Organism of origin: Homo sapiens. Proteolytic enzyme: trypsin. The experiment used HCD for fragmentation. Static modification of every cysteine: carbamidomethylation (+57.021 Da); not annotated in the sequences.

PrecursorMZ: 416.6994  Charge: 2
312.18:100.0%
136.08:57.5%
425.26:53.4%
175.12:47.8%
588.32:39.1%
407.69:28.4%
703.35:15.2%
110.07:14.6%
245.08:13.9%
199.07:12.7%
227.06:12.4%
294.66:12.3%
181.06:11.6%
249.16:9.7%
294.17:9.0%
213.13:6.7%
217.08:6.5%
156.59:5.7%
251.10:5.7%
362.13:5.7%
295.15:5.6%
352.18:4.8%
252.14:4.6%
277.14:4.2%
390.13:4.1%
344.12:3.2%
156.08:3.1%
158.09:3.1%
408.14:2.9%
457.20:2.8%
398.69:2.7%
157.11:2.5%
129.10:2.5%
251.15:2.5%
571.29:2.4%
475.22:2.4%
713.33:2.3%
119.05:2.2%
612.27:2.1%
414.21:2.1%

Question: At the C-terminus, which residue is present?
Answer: Arginine (R)

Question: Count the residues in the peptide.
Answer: Residues: 6.

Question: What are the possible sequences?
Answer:
1. EN(+0.98)YIHR [99%]

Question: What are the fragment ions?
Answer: 312.18 y2, 136.08 immonium Y, 425.26 y3, 175.12 y1, 588.32 y4, 407.69 prec-H2O 2+, 703.35 y5, 110.07 immonium H, 245.08 b2, 227.06 b2-H2O, 294.66 y4 2+, 294.17 y2-H2O, 217.08 a2, 295.15 y2-NH3, 352.18 y5 2+, 390.13 b3-H2O, 158.09 y1-NH3, 408.14 b3, 157.11 y1-H2O, 251.15 IH internal, 571.29 y4-NH3, 414.21 YIH internal

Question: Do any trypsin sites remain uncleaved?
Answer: No missed cleavages.

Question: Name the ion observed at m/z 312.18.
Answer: The ion at m/z 312.18 is y2, corresponding to the last 2 residues (HR), charge 1+.